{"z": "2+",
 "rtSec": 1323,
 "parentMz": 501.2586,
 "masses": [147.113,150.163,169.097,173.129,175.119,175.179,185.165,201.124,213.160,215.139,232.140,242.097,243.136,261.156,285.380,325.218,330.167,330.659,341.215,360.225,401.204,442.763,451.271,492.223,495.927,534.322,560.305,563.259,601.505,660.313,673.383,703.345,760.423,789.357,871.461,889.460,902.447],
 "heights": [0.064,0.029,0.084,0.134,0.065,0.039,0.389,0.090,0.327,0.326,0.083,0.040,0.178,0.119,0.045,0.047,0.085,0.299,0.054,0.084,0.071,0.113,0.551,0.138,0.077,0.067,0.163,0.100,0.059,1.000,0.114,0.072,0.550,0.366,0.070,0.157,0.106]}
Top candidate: VLEPAMEGR - 99%
Elemental formula: C42H72N12O14S
Precursor error: +1.5 ppm
Share of listed intensity explained: 54%
Precursor neutral mass: 1000.503 Da
Assigned peaks: 169.097 -> int(PA), 175.119 -> y1, 185.165 -> a2, 213.160 -> b2, 215.139 -> int(LE-CO), 232.140 -> y2, 243.136 -> int(LE), 330.659 -> y6 2+, 492.223 -> y4, 563.259 -> y5, 660.313 -> y6, 789.357 -> y7, 902.447 -> y8

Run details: Sample: Arabidopsis thaliana. Enzymatic digestion was performed using trypsin.